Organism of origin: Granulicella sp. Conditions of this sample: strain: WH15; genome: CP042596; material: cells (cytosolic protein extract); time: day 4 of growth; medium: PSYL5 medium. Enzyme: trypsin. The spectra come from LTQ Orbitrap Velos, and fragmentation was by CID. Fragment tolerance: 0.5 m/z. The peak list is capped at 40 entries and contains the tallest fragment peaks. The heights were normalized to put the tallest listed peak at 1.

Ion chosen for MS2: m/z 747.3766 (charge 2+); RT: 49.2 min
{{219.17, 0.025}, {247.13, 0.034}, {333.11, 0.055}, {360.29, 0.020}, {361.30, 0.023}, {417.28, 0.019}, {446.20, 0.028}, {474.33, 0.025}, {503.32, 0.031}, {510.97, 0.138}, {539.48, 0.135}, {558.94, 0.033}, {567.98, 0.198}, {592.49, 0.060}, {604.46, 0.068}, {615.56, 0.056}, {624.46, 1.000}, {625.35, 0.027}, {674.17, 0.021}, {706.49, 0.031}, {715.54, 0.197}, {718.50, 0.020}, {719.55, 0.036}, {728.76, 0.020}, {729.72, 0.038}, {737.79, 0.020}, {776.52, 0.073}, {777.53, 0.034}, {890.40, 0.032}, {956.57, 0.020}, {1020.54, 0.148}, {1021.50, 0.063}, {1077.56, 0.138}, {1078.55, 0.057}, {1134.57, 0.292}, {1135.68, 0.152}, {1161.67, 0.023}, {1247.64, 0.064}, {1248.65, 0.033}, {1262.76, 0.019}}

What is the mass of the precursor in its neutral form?
Computed: 1492.739 Da. Method: (m/z − 1.00728) × 2.

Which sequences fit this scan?
FVIGGPM[+15.9949]GDTGLTGR (firm, 99%)

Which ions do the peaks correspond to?
219.17 → a2
247.13 → b2
333.11 → y3
360.29 → b3
417.28 → b4
474.33 → b5
503.32 → y5
510.97 → y10^2
539.48 → y11^2
558.94 → y12-18^2
567.98 → y12^2
604.46 → y6
624.46 → y13^2
674.17 → y14^2
718.50 → b7
719.55 → y7
776.52 → y8
777.53 → y8 isotope
890.40 → b9
1020.54 → y10
1021.50 → y10 isotope
1077.56 → y11
1078.55 → y11 isotope
1134.57 → y12
1135.68 → y12 isotope
1161.67 → b12
1247.64 → y13
1248.65 → y13 isotope
1262.76 → b13

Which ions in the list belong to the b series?
b2, b3, b4, b5, b7, b9, b12 and b13.

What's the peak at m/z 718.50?
The ion observed at m/z 718.50 is b7. It represents the first 7 residues (FVIGGPM), charge 1+.